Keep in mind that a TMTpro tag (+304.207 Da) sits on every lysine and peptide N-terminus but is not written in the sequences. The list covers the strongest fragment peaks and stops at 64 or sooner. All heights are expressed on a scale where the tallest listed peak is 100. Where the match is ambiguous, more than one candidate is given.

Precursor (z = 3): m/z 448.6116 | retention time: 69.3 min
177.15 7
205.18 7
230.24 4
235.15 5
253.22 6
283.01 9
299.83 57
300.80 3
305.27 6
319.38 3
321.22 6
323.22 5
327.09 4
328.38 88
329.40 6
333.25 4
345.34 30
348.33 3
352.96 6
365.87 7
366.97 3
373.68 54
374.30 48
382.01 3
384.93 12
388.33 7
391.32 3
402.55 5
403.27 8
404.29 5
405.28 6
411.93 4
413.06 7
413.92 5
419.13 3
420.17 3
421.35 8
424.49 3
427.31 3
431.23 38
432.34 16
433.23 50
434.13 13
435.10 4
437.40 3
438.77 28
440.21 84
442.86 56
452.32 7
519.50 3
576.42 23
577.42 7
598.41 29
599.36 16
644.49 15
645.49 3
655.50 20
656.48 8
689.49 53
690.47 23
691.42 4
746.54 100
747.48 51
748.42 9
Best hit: DVGLGFK
Match probability: 90%
Precursor error: +1.8 ppm | Backbone bonds with an ion: 4 of 6 | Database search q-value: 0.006 | Species: Drosophila melanogaster
Fragment assignments:
ion	m/z
y2^2+	299.83
y3^2+	328.38
b4^2+	345.34
b5^2+	373.68
y4^2+	384.93
prec-H2O^3+	442.86
b2	519.50
b3	576.42
b3 iso1	577.42
y2	598.41
y3	655.50
y3 iso1	656.48
b4	689.49
b4 iso1	690.47
b5	746.54
b5 iso1	747.48

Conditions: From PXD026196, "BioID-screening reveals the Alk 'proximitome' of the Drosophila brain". The sample was sourced from Drosophila melanogaster. Enzyme: trypsin. Instrument: Orbitrap Fusion Lumos; fragmentation: CID. Fragments were measured at unit resolution, so match them within 0.5 m/z.